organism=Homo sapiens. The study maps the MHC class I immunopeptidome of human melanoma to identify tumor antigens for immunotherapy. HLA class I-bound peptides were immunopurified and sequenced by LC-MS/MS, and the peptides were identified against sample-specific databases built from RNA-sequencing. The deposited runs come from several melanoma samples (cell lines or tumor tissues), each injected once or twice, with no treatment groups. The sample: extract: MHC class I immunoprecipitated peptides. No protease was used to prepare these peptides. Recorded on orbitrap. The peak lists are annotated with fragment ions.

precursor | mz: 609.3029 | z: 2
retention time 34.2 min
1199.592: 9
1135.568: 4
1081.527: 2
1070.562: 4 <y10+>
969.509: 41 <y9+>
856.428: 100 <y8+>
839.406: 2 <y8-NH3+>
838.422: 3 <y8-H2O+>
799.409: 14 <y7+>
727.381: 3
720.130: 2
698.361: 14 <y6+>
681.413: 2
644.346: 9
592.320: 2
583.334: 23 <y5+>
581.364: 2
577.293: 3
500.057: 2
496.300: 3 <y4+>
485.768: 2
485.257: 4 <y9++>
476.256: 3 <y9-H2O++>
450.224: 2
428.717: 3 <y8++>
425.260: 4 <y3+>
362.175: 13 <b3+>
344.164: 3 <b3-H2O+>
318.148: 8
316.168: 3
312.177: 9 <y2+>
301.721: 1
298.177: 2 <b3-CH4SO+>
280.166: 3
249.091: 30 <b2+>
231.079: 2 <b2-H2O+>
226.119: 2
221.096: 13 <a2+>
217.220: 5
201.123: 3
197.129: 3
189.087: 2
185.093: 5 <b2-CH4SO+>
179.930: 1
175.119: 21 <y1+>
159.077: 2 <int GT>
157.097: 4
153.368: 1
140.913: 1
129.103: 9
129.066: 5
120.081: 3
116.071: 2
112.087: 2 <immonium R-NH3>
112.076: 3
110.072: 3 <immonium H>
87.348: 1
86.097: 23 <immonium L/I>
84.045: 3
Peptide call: M[Oxidation]TIGTDSALHR
Probability: 0.99
Other contenders: -
Precursor mass error: +3.5 ppm
Explained intensity: 76%
Observed mass: 1216.591 Da